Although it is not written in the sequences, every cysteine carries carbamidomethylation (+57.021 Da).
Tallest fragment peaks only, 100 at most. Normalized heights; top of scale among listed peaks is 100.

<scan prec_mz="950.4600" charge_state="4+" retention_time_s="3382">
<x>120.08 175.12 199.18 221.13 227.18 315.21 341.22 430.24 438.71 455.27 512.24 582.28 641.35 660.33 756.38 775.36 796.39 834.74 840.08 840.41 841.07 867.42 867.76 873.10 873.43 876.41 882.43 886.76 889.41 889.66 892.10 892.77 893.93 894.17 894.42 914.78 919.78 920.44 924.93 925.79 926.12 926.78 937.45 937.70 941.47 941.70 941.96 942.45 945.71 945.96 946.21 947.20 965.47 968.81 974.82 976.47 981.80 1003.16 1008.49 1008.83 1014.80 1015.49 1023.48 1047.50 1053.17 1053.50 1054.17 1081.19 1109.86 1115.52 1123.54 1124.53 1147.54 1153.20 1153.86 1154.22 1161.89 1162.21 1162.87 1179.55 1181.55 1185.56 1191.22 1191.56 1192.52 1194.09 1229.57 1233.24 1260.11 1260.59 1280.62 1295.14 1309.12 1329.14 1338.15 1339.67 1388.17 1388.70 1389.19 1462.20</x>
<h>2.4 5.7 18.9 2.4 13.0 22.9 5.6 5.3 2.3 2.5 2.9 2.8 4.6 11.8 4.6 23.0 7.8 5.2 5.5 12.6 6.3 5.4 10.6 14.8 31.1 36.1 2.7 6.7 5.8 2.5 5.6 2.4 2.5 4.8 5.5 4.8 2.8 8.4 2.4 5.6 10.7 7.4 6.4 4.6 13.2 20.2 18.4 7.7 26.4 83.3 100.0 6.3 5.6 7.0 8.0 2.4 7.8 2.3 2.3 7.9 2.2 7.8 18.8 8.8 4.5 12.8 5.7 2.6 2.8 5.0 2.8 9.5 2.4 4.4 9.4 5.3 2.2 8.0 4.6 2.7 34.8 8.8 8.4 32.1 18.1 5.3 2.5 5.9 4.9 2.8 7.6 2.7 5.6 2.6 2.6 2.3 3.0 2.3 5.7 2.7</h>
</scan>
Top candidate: Q(+0.98)MSATAKGRVRLLNNWDVCADMVGTFTDTEDPAK - 0.45 or QMSATAKGRVRLLN(+0.98)NWDVCADMVGTFTDTEDPAK - 0.20 or QMSATAKGRVRLLNN(+0.98)WDVCADMVGTFTDTEDPAK - 0.20
Localization is not certain.
Source protein: Retinol-binding protein 4 (RBP4, P02753); Protein positions: 70-103; Measured neutral mass: 3797.811 Da
Fragment matches, taking the likeliest candidate: 315.21 -> y3, 430.24 -> y4, 660.33 -> y6, 775.36 -> y7, 876.41 -> y8, 438.71 -> y8²⁺, 1023.48 -> y9, 512.24 -> y9²⁺, 1124.53 -> y10, 1181.55 -> y11, 1280.62 -> y12, 1008.49 -> y26³⁺, 1260.11 -> b22²⁺, 840.41 -> b22³⁺, 873.43 -> b23³⁺, 1338.15 -> b24²⁺, 1388.70 -> b25²⁺, 926.12 -> b25³⁺, 1462.20 -> b26²⁺, 1008.83 -> b27³⁺, 1162.21 -> b31³⁺, 582.28 -> y11-H2O²⁺, 1185.56 -> b21-H2O²⁺, 1329.14 -> b24-H2O²⁺, 945.96 -> p-H2O⁴⁺, 946.21 -> p-NH3⁴⁺, 199.18 -> internal LL-CO, 227.18 -> internal LL, 341.22 -> internal LLN, 455.27 -> internal LLNN, 120.08 -> imm. F

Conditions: Sampled organism(s): Homo sapiens. Ions fragmented via HCD.